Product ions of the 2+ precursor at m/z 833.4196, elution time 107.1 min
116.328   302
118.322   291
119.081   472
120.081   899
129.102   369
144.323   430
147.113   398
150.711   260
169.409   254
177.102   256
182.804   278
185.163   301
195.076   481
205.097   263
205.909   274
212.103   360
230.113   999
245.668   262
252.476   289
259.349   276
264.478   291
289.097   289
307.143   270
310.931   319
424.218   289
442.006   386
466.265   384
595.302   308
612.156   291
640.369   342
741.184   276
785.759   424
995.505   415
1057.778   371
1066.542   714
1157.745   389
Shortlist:
1) TQEQLASELAEFTAK | probable, 90%
PTMs: none; Monoisotopic mass: 1664.8257 Da; Intensity explained: 36%; Cleavages seen: 6 of 14; Order taken from the database: T1-Q2, E3-L5, S7-A10, F12-A14
Identified fragments:
147.113 y1
466.265 y4
595.302 y5
995.505 y9
1066.542 y10
230.113 b2
129.102 y1-H2O
212.103 b2-H2O
120.081 imm(F)

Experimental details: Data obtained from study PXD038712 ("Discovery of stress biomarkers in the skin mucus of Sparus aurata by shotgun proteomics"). Sample organism: Sparus aurata. The protease here was trypsin. Mass spectrometer: Q Exactive.